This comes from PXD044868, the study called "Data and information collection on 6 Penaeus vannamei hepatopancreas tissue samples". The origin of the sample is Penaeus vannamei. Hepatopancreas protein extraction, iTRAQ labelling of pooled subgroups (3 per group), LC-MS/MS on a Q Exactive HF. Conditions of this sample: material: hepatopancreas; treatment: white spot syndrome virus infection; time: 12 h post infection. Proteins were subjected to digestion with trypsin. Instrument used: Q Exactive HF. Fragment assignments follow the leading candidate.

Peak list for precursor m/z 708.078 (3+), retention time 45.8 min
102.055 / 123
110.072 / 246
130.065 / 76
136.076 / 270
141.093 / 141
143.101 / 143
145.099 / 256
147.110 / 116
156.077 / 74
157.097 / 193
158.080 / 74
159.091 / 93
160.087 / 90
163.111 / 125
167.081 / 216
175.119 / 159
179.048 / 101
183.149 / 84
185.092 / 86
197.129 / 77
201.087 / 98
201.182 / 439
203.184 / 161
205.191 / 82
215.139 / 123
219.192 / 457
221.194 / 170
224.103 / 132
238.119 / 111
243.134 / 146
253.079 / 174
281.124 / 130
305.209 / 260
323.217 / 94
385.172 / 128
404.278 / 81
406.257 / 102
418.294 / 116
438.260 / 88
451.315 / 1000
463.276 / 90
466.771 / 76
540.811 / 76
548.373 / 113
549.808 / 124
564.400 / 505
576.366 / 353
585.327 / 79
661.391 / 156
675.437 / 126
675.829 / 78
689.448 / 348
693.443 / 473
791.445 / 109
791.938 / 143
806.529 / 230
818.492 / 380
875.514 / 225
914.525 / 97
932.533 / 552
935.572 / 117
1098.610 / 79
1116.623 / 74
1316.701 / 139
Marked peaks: y(1) = 451.315, b(7) = 932.533, y(2) = 564.400, y(3) = 693.443, b(5) = 818.492, b(3) = 576.366, b(4) = 689.448, y(4) = 806.529, b(6) = 875.514, PS-H2O internal = 167.081, PS-CO internal = 157.097, LE internal = 243.134, b(11) = 1316.701, PSAE internal = 385.172, y(3)-H2O = 675.437, LE-CO internal = 215.139, imm E = 102.055, y(5) = 935.572, a(3) = 548.373, b(1) = 406.257, AE internal = 201.087, b(7)-H2O = 914.525, b(2) = 463.276, PS internal = 185.092, b(9)-H2O = 1098.610, b(9) = 1116.623
Shortlist: {"(itraq8)-TGLLEGGPSAEIELK(itraq8)": 0.99}
Chemical formula: C80[13C]14H160N22[15N]2O30
Calculated mass: 2121.2143 Da
Intensity explained: 53%
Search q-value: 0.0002
Residues the ladder does not order: P8-S9